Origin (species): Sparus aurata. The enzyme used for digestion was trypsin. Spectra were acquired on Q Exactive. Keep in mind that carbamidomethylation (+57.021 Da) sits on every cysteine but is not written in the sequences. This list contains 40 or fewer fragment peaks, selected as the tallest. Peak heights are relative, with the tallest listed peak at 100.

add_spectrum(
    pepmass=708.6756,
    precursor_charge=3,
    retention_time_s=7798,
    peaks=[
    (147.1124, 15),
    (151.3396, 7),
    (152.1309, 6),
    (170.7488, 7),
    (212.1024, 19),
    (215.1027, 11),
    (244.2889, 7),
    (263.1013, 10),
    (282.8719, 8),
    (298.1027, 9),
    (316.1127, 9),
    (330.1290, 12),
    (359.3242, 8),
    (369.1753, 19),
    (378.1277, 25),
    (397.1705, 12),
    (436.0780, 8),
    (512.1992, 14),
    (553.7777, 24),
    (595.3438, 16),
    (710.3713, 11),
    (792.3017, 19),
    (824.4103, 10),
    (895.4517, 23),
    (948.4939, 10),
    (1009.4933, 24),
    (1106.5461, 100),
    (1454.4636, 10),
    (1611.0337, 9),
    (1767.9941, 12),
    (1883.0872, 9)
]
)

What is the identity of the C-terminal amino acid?
That is lysine (K).

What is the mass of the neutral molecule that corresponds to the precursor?
Evaluating 3 × (m/z − 1.00728) gives 2123.005 Da.

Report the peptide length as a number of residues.
19 residues.

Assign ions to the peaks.
147.1124 y1; 595.3438 y5; 710.3713 y6; 824.4103 y7; 895.4517 y8; 1009.4933 y9; 1106.5461 y10; 553.7777 y10++; 316.1127 b3; 792.3017 b7; 298.1027 b3-H2O; 397.1705 b4-H2O; 512.1992 b5-H2O; 212.1024 int PN; 215.1027 int DV; 263.1013 int DF; 330.1290 int DVD; 378.1277 int DFD

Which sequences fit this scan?
EADVDFDIIPNANDTFTVK
Probability: 0.99

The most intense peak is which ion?
m/z 1106.5461 corresponds to y10, i.e. the last 10 residues (PNANDTFTVK), charge 1+.